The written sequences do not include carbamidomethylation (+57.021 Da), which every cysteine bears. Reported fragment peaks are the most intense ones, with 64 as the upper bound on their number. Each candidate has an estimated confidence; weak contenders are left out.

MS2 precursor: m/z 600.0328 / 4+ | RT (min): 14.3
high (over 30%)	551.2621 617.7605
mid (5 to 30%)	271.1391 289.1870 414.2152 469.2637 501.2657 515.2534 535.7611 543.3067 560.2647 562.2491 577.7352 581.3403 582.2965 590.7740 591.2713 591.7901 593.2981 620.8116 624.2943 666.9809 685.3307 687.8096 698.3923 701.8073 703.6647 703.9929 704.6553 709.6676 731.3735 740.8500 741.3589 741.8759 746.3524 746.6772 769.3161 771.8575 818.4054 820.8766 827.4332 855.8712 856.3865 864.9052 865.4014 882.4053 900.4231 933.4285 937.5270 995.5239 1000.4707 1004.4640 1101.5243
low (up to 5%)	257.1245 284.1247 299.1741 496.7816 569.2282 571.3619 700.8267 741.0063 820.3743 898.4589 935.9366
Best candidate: unknown

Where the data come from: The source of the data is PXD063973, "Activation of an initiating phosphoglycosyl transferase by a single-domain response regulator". The specimen is from Myxococcus xanthus DK 1622. Sample conditions: strain: DK1622 background; material: cells. The peptides result from digestion with trypsin. Spectra from Orbitrap Exploris 480, fragmentation method HCD.